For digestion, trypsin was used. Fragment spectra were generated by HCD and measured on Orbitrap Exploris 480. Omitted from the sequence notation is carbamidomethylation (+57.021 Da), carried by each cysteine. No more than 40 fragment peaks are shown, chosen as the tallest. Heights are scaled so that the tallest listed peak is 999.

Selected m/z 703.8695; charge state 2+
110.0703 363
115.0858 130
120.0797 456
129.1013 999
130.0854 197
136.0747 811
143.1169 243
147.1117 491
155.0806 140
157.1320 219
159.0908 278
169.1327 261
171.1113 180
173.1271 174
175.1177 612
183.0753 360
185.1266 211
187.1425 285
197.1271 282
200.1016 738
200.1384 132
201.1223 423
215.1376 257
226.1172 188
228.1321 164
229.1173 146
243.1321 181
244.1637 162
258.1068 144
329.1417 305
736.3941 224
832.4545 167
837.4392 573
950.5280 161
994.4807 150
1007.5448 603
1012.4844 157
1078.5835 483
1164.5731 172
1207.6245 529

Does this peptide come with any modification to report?
Negative.

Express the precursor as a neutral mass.
Evaluating 2 × (m/z − 1.00728) gives 1405.724 Da.

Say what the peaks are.
175.12: y1, 736.39: y6, 837.44: y7, 950.53: y8, 1007.54: y9, 1078.58: y10, 1207.62: y11, 200.10: b2, 329.14: b3, 183.08: b2-NH3, 258.11: int EAG, 120.08: imm F

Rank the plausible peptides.
AQEAGITTVVFDR (99%)

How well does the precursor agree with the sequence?
The mass error is +3.1 ppm, as the calculated m/z is 703.8673.

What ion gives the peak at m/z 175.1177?
m/z 175.1177 represents y1, namely the last residue (R), charge 1+.

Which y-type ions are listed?
y1, y6, y7, y8, y9, y10 and y11.

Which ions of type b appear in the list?
b2 and b3.